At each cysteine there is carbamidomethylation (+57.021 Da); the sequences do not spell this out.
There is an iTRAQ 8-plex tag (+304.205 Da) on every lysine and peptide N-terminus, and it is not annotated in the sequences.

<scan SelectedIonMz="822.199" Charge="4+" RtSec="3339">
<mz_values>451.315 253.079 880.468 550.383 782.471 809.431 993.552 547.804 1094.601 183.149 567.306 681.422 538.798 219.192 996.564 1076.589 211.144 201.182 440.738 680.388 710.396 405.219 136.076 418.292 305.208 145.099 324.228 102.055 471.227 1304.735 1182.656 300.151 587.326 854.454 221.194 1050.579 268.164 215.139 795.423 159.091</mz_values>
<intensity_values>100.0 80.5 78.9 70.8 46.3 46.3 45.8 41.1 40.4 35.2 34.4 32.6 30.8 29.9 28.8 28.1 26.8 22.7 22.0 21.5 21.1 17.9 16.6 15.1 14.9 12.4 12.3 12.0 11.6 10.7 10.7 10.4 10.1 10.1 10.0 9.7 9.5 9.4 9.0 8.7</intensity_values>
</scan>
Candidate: FDIEAITPILGEGVESQSVDVTMVK
Confidence: 99%
Modified residues: only the fixed ones
Matched intensity: 63%
Bond coverage: 13 of 24
Protein match: Fibronectin type-III domain-containing protein (C7M84_005575, A0A3R7SUM1)
Protein's organism: Penaeus vannamei
Residues whose order the peaks leave open: F1-D2, P8-I9, L10-Q17, S18-V19, D20-V21
Assignments:
ion	m/z
y1	451.315
y2	550.383
y3	681.422
y4	782.471
y6	996.564
y8	1182.656
b2	567.306
b3	680.388
b4	809.431
b5	880.468
b6	993.552
b7	1094.601
b9	1304.735
b7-H2O	1076.589
internal-PI-CO	183.149
internal-PI	211.144
internal-IT	215.139
internal-PIL	324.228
imm(E)	102.055

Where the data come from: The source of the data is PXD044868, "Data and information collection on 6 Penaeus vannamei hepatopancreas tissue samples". Organism(s): Penaeus vannamei. Conditions of this sample: material: hepatopancreas; treatment: white spot syndrome virus infection; time: 12 h post infection. Proteolysis: trypsin. Instrument: Q Exactive HF.